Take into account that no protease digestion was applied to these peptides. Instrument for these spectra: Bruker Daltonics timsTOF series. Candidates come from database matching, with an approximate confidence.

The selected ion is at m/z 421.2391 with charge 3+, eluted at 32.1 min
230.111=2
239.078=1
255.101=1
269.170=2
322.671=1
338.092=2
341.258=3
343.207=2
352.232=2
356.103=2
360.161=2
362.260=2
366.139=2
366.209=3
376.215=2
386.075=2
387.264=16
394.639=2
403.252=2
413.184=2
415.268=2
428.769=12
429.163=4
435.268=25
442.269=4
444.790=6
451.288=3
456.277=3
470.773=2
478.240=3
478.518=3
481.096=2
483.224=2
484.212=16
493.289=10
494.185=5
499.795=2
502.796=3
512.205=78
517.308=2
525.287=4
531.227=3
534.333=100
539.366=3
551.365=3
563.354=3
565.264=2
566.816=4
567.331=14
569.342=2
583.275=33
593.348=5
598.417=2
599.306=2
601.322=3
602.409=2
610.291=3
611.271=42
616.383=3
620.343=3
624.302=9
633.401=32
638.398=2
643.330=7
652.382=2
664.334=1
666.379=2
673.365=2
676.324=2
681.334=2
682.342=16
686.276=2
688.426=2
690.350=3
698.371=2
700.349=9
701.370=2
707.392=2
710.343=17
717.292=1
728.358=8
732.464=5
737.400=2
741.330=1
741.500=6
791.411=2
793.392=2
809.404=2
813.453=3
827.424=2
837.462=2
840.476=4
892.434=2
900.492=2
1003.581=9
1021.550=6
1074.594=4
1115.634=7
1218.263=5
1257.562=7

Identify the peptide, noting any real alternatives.
EEDRVVVIRF
Match probability: 90%

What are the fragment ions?
356.103 b3-H2O; 435.268 y3; 444.790 y7++; 470.773 b8++; 493.289 y8-H2O++; 512.205 b4-H2O; 517.308 y4-NH3; 534.333 y4; 566.816 y9++; 611.271 b5-H2O; 616.383 y5-NH3; 633.401 y5; 700.349 a6; 710.343 b6-H2O; 728.358 b6; 732.464 y6; 809.404 b7-H2O; 827.424 b7; 1003.581 y8; 1115.634 y9-NH3